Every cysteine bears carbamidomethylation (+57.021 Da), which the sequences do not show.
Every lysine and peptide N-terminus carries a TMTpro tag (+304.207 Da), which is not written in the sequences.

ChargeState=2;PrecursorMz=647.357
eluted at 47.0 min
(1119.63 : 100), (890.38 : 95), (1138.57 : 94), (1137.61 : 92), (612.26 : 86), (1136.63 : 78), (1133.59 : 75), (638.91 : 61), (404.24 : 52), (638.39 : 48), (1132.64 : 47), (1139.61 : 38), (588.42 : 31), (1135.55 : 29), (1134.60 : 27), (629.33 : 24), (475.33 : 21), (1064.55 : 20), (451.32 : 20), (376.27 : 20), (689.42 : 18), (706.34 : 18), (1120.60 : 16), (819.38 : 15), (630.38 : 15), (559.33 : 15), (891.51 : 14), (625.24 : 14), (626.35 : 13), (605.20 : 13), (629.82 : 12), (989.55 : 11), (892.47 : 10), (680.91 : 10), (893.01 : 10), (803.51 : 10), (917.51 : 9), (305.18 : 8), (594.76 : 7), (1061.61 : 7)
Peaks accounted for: y5 at 605.20, y6 +T at 706.34, y7 +L at 819.38, y8 +A at 890.38, b1 +V at 404.24, b2 +A at 475.33, b3 +L at 588.42, b4 +T at 689.42, b5 +N at 803.51, b6 +N at 917.51, b8 +SD at 1119.63, a1 at 376.27, parent-H2O++ at 638.39, y8 iso1 at 891.51, b8 iso1 at 1120.60
What it could be:
1) VALTNNSDR, probability 99%
Molecular formula: C47[13C]7H93N15[15N]2O19
Monoisotopic mass: 1292.7009 Da
Share of listed intensity explained: 37%
Cleavages seen: 7 of 8
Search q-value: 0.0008
Protein: Phosphatase (KY5_4167, A0A291QCK8)
Residues: 514-522
Precursor neutral mass: 1292.699 Da
Specificity: one end was not made by the enzyme
Order not shown by the fragments: S7-D8

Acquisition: Sample: Streptomyces formicae. Experimental condition: material: whole-cell biomass; medium: SFM agar; time: 5 days growth. Digestion protease: trypsin. Instrument and fragmentation method: Orbitrap Eclipse, CID. The fragment scans are low resolution (about ±0.5 m/z).